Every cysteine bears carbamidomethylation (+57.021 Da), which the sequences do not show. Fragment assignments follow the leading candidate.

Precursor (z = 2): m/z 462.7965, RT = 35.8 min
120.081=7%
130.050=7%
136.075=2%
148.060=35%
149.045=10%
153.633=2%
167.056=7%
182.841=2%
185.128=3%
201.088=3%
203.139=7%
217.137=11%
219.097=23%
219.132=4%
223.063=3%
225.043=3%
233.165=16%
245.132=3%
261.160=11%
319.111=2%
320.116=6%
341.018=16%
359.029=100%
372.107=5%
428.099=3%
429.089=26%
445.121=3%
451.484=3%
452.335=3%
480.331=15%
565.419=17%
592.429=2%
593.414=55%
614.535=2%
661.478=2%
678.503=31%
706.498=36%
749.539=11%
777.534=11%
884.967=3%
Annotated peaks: y1 +E 148.060; y2 +A 219.097; b4 480.331; b5 +I 593.414; b6 +I 706.498; b7 +A 777.534; y1-H2O 130.050; y2-H2O 201.088; a4 452.335; a5 565.419; a6 678.503; a7 749.539
Interpretation: RPLLIIAE - 0.98
PTMs: none
Formula: C43H77N11O11
Precursor mass error: -2.1 ppm
Explained intensity: 48%
Cleavages seen: 4 of 7
Protein's organism: Saccharomyces cerevisiae
Precursor neutral mass: 923.578 Da
Specificity: one end was not made by the enzyme

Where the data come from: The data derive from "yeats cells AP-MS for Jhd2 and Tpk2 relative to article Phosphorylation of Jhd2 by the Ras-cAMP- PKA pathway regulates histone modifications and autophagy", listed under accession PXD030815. The origin of the sample is Saccharomyces cerevisiae. Recorded for this sample: material: affinity-purified protein complexes from cell lysate; medium: YPD rich medium; time: grown to OD600 1.0; extract: anti-FLAG or IgG bead affinity purification, on-bead trypsin digest. Protease: trypsin. Data were collected with HCD fragmentation on Q Exactive HF.